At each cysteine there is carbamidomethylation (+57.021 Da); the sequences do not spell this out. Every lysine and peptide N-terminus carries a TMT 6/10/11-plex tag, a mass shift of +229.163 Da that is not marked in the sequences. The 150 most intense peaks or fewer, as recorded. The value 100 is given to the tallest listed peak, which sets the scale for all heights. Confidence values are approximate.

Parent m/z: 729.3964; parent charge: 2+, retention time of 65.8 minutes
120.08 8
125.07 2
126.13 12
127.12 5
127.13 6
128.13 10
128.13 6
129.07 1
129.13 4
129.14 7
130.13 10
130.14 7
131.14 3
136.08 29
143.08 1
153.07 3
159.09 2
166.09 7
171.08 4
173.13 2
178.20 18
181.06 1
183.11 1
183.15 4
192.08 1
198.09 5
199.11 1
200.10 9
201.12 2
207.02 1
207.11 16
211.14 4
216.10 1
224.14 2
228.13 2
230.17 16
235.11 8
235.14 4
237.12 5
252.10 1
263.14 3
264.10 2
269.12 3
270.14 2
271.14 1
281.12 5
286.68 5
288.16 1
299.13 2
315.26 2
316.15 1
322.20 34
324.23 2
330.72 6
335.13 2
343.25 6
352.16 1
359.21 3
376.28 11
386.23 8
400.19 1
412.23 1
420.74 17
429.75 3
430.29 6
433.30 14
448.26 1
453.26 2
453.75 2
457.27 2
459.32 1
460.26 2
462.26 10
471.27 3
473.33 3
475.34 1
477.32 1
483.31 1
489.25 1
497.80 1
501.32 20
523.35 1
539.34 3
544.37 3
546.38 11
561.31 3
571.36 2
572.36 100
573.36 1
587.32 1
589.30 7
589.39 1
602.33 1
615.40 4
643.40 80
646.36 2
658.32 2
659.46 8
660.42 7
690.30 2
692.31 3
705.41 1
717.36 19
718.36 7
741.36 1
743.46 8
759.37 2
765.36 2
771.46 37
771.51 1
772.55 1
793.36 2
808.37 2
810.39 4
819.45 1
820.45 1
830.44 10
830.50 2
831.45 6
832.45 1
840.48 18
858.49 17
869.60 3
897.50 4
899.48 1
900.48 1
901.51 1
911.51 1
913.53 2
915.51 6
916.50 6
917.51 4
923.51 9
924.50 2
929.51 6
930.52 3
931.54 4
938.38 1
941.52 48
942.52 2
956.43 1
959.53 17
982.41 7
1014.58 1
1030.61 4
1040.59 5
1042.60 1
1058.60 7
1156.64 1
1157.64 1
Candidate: LSAAAQSTVYAF
Match confidence: 0.99
Modified residues: only the fixed ones | Molecular formula: C64[13C]4H105N14[15N]O20 | Monoisotopic mass: 1456.7765 Da | Protein's organism: Mus musculus | Observed mass: 1456.778 Da | Specificity: one end was not made by the enzyme | Order not shown by the fragments: none
Identified fragments:
- 166.09: y1
- 237.12: y2
- 400.19: y3
- 343.25: b1
- 430.29: b2
- 501.32: b3
- 572.36: b4
- 643.40: b5
- 771.46: b6
- 858.49: b7
- 959.53: b8
- 1058.60: b9
- 483.31: b3-H2O
- 840.48: b7-H2O
- 941.52: b8-H2O
- 1040.59: b9-H2O
- 315.26: a1
- 473.33: a3
- 544.37: a4
- 615.40: a5
- 743.46: a6
- 830.50: a7
- 931.54: a8
- 1030.61: a9
- 143.08: AA internal
- 173.13: TV-CO internal
- 183.11: TV-H2O internal
- 198.09: QS-H2O internal
- 200.10: AQ internal
- 201.12: TV internal
- 207.11: YA-CO internal
- 216.10: QS internal
- 235.11: YA internal
- 235.14: VY-CO internal
- 263.14: VY internal
- 270.14: STV-H2O internal
- 271.14: AAQ internal
- 288.16: STV internal
- 120.08: F immonium
- 136.08: Y immonium
- 230.17: whole tag
- 126.13: reporter ion
- 127.12: reporter ion
- 127.13: reporter ion
- 128.13: reporter ion
- 128.13: reporter ion
- 129.13: reporter ion
- 129.14: reporter ion
- 130.13: reporter ion
- 130.14: reporter ion
- 131.14: reporter ion
- 573.36: b4 isotope
- 942.52: b8-H2O isotope

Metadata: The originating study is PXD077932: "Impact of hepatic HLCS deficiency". Sample from Mus musculus. Conditions of this sample: run type: fraction series; material: liver; genotype: Hlcs floxed; time: 24 h fasted; tmt mix: eGFP-injected control and iCre-injected Hlcs liver knockout; fraction: 6. Cleavage enzyme: trypsin. For these measurements the instrument was Orbitrap Fusion Lumos and fragmentation was done by HCD.